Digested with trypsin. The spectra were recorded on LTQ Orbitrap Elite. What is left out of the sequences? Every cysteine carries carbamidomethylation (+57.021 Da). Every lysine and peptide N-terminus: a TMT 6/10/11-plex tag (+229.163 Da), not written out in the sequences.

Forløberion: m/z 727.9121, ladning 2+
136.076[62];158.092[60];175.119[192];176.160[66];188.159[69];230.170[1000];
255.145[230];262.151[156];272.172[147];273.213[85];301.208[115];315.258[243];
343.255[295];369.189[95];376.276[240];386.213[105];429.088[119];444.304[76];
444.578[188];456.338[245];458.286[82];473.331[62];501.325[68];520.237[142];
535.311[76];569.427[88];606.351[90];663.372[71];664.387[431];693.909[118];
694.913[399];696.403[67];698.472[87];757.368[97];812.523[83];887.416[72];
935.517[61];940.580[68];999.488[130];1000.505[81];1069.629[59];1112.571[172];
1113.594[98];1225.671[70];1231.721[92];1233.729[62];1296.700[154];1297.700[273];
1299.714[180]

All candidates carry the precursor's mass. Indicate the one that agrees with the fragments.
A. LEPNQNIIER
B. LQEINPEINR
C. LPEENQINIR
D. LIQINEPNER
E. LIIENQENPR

Candidate E: LIIENQENPR. The number of matched b and y ions is 3 for A, 3 for B, 3 for C, 6 for D and 13 for E.

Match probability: 99%
Ions assigned: {"230.170": "whole tag", "343.255": "b1", "456.338": "b2", "315.258": "a1", "255.145": "y2-17", "175.119": "y1", "1112.571": "y9", "272.172": "y2", "999.488": "y8", "386.213": "y3", "757.368": "y6", "369.189": "y3-17", "569.427": "b3", "698.472": "b4", "812.523": "b5", "940.580": "b6", "158.092": "y1-17", "1069.629": "b7"}